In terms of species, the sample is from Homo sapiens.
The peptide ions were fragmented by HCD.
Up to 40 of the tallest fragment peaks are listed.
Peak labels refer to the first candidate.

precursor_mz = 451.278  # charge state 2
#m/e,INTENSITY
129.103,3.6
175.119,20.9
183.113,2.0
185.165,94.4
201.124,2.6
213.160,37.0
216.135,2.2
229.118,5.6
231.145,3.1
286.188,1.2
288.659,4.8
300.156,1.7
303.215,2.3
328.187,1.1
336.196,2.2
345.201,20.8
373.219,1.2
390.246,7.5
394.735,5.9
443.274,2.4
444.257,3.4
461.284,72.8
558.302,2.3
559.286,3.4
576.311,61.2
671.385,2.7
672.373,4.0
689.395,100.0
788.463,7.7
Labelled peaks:
y(1) 175.119
y(2) 303.215
y(3) 390.246
y(4) 461.284
y(4)++ 231.145
y(5) 576.311
y(5)++ 288.659
y(6) 689.395
y(6)++ 345.201
y(7) 788.463
y(7)++ 394.735
b(2) 213.160
y(2)-NH3 286.188
y(3)-NH3 373.219
y(4)-H2O 443.274
y(4)-NH3 444.257
y(5)-H2O 558.302
y(5)-NH3 559.286
y(6)-H2O 671.385
y(6)-NH3 672.373
y(6)-H2O++ 336.196
a(2) 185.165
int ID-CO 201.124
int SK 216.135
int ID 229.118
int IDA 300.156
int VID 328.187
Potential peptides: {"LVIDASKR": "almost certain"}
Explained intensity: 99%; Species: Homo sapiens; Precursor neutral mass: 900.541 Da; Order taken from the database: none